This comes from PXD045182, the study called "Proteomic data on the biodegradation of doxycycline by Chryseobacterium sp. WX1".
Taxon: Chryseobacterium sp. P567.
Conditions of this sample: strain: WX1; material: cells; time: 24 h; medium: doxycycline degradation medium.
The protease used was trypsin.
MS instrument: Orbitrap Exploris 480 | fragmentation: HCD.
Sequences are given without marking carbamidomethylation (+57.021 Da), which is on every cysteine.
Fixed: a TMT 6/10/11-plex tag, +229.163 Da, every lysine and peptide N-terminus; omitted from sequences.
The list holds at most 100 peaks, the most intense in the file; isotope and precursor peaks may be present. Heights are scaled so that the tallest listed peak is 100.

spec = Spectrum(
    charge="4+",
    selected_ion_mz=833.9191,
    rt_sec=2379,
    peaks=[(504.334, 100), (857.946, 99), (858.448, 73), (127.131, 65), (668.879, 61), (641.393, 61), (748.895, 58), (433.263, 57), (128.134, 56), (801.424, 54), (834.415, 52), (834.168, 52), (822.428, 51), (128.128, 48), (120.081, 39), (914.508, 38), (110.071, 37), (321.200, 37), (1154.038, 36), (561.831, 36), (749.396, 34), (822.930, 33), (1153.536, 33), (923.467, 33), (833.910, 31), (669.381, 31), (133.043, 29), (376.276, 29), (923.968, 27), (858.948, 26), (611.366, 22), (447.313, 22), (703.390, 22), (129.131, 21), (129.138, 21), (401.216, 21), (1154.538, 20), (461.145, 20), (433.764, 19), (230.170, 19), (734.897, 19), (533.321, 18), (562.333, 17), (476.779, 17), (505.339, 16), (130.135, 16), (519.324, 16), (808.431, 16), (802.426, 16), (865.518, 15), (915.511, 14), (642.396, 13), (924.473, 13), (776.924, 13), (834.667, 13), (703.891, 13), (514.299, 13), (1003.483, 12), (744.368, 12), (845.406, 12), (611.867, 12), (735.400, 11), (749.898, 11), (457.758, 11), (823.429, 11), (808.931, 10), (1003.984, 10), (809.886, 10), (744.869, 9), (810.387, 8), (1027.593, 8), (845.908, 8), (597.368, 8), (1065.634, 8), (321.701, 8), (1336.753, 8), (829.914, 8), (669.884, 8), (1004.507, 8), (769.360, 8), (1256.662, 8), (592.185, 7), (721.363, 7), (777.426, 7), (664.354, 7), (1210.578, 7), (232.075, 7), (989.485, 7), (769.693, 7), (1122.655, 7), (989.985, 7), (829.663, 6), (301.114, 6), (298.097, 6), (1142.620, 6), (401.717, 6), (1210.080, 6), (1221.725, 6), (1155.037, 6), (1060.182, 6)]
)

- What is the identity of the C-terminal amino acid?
  Lysine, K.

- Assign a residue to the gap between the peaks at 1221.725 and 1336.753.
  With a residue mass of 115.027, aspartate (D) matches the gap of 115.028.

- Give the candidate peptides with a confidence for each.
  KYDSIGVDCFAMCANDILCHGAK [secure, 99%]

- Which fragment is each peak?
  376.276: y1, 447.313: y2, 504.334: y3, 641.393: y4, 321.200: y4²⁺, 801.424: y5, 401.216: y5²⁺, 914.508: y6, 457.758: y6²⁺, 1027.593: y7, 514.299: y7²⁺, 1142.620: y8, 1256.662: y9, 664.354: y10²⁺, 744.368: y11²⁺, 809.886: y12²⁺, 845.406: y13²⁺, 865.518: b3, 433.263: b3²⁺, 476.779: b4²⁺, 1065.634: b5, 533.321: b5²⁺, 1122.655: b6, 561.831: b6²⁺, 1221.725: b7, 611.366: b7²⁺, 1336.753: b8, 668.879: b8²⁺, 748.895: b9²⁺, 822.428: b10²⁺, 857.946: b11²⁺, 923.467: b12²⁺, 1003.483: b13²⁺, 1153.536: b16²⁺, 1210.080: b17²⁺, 829.663: precursor-NH3⁴⁺, 232.075: internal-CA, 298.097: internal-CH, 301.114: internal-AND, 461.145: internal-CAND, 110.071: Imm-H, 120.081: Imm-F, 133.043: Imm-C(cam), 230.170: tag ion, 127.131: tag reporter, 128.128: tag reporter, 128.134: tag reporter, 129.131: tag reporter, 129.138: tag reporter, 130.135: tag reporter, 321.701: y4²⁺+i, 401.717: y5²⁺+i, 433.764: b3²⁺+i, 505.339: y3+i, 562.333: b6²⁺+i, 611.867: b7²⁺+i, 642.396: y4+i, 669.381: b8²⁺+i, 669.884: b8²⁺+2i, 744.869: y11²⁺+i, 749.396: b9²⁺+i, 749.898: b9²⁺+2i, 802.426: y5+i, 810.387: y12²⁺+i, 822.930: b10²⁺+i, 823.429: b10²⁺+2i, 829.914: precursor-NH3⁴⁺+i, 845.908: y13²⁺+i, 858.448: b11²⁺+i, 858.948: b11²⁺+2i, 915.511: y6+i, 923.968: b12²⁺+i, 924.473: b12²⁺+2i, 1003.984: b13²⁺+i, 1154.038: b16²⁺+i, 1154.538: b16²⁺+2i, 1155.037: b16²⁺+3i, 1210.578: b17²⁺+i

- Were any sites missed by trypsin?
  1, namely after K1.